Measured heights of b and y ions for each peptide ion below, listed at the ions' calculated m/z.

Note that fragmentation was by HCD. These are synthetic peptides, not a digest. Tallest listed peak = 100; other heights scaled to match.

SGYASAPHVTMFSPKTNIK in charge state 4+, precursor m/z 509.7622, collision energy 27
  {145.061, 17} = b2
  {147.113, 13} = y1
  {260.197, 4} = y2
  {308.124, 15} = b3
  {350.721, 9} = y6²⁺
  {379.161, 6} = b4
  {467.771, 4} = y8²⁺
  {468.255, 8} = y12³⁺
  {500.606, 45} = y13³⁺
  {524.285, 13} = y14³⁺
  {553.296, 48} = y15³⁺
  {576.975, 100} = y16³⁺
  {583.816, 6} = y10²⁺
  {631.329, 37} = y17³⁺
  {633.350, 8} = y11²⁺
  {650.336, 21} = y18³⁺
  {700.435, 5} = y6
  {701.879, 5} = y12²⁺
  {750.406, 35} = y13²⁺
  {785.924, 5} = y14²⁺
  {829.440, 23} = y15²⁺
  {864.959, 14} = y16²⁺

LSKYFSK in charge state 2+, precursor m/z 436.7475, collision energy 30
  {147.113, 18} = y1
  {201.123, 16} = b2
  {234.145, 23} = y2
  {329.218, 3} = b3
  {336.689, 14} = y5²⁺
  {380.205, 31} = y6²⁺
  {381.213, 28} = y3
  {492.282, 5} = b4
  {544.277, 56} = y4
  {639.350, 2} = b5
  {672.372, 42} = y5
  {726.382, 2} = b6
  {759.404, 100} = y6

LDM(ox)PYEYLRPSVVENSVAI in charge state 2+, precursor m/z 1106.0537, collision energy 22
  {203.139, 5} = y2
  {302.207, 3} = y3
  {376.154, 29} = b3
  {389.239, 2} = y4
  {503.282, 4} = y5
  {632.325, 10} = y6
  {636.270, 6} = b5
  {731.393, 6} = y7
  {765.312, 12} = b6
  {790.395, 3} = b13²⁺
  {854.916, 12} = b14²⁺
  {911.938, 13} = b15²⁺
  {918.481, 13} = y16²⁺
  {928.376, 11} = b7
  {955.454, 56} = b16²⁺
  {991.998, 16} = y17²⁺
  {1004.988, 82} = b17²⁺
  {1014.547, 39} = y10
  {1040.506, 100} = b18²⁺
  {1041.460, 34} = b8
  {1170.648, 23} = y11
  {1197.561, 65} = b9
  {1283.732, 11} = y12
  {1381.646, 3} = b11
  {1446.795, 13} = y13
  {1480.714, 19} = b12
  {1575.838, 7} = y14
  {1579.782, 21} = b13
  {1708.825, 12} = b14
  {1738.901, 3} = y15
  {1822.868, 4} = b15
  {1835.954, 16} = y16
  {1909.900, 3} = b16